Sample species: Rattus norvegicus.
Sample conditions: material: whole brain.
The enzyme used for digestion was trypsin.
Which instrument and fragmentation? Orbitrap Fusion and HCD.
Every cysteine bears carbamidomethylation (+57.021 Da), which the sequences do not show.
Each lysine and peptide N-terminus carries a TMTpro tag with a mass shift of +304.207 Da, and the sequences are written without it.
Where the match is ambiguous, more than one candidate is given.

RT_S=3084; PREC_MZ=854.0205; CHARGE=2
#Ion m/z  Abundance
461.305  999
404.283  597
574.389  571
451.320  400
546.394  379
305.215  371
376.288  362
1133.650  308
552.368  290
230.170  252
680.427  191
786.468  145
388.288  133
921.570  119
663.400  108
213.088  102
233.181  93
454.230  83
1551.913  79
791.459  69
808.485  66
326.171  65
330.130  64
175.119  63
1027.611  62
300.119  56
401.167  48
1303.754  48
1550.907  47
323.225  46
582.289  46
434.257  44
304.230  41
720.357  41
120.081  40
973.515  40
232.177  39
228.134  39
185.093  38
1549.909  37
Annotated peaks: 451.320 is y1+ +K | 552.368 is y2+ +T | 680.427 is y3+ +Q | 808.485 is y4+ +Q | 921.570 is y5+ +L | 1133.650 is y7+ +PD | 1303.754 is y9+ +GI | 404.283 is b1+ +V | 461.305 is b2+ +G | 574.389 is b3+ +I | 786.468 is b5+ +PD | 1027.611 is b7+ +LQ | 663.400 is y3-NH3+ | 791.459 is y4-NH3+ | 376.288 is a1+ | 546.394 is a3+ | 185.093 is int. PD-CO | 213.088 is int. PD | 326.171 is int. IPD | 454.230 is int. PDLQ | 582.289 is int. PDLQQ | 305.215 is whole tag
Peptide: VGIPDLQQTK - confident, 99%
PTMs: only the fixed ones
Monoisotopic mass: 1706.0224 Da
Precursor mass error: +2.4 ppm
Intensity explained: 82%
Backbone bonds with an ion: 8 of 9
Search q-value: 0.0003
Source protein: SH3 and multiple ankyrin repeat domains protein 3 (Shank3, Q9JLU4)
Measured neutral mass: 1706.026 Da
Order not fixed by the main ion series: P4-D5